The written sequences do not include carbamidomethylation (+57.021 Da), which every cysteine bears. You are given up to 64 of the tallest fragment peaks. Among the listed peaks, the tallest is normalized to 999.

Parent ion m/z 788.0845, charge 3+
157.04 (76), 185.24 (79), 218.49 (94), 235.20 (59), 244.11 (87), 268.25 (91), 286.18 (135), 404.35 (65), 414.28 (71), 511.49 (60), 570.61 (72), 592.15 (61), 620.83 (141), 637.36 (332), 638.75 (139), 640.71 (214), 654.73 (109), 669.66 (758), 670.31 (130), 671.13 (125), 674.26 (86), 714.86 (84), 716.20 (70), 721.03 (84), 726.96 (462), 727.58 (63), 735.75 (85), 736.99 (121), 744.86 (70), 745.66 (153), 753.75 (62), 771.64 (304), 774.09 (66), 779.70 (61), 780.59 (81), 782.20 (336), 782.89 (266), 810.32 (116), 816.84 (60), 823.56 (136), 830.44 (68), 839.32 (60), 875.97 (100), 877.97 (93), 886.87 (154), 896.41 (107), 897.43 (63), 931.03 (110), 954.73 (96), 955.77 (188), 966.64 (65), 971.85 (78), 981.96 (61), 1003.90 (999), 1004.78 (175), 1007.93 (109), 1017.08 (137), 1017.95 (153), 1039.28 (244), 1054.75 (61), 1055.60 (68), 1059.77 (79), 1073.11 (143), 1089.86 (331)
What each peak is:
  886.87 y(16)++
  637.36 y(17)+++ +H
  1003.90 y(18)++ +P
  669.66 y(18)+++
  1039.28 y(19)++ +A
  1089.86 y(20)++ +T
  726.96 y(20)+++
  185.24 b(2) +LA
  286.18 b(3) +T
  638.75 b(12)++
  810.32 b(15)++ +VED
  620.83 b(17)+++ +LQ
  654.73 b(18)+++ +T
  1073.11 b(20)++ +AL
  268.25 b(3)-H2O
  157.04 a(2)
  782.20 prec-H2O+++
Top candidate: LATAPHQGDRLDVEDLQTALAK 90%
PTMs: none
Elemental formula: C101H168N30O35
Monoisotopic mass: 2361.2288 Da
Error: +1.2 ppm
Intensity explained: 49%
Protein match: RNA polymerase sigma factor (ecfG, A0A1S1P3C6)
Location: 155-176
Species: Methylorubrum extorquens
Observed mass: 2361.232 Da
Order not shown by the fragments: L1-A2, Q7-D12, V13-D15, L16-Q17, A19-L20, A21-K22

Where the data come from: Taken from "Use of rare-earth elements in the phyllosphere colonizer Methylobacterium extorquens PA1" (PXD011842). The origin of the sample is Methylorubrum extorquens PA1. Sample details: strain: PA1; material: bacterial cells. Enzyme: trypsin. Fragmentation: HCD; instrument: Orbitrap Fusion. Fragments were measured at unit resolution, so match them within 0.5 m/z.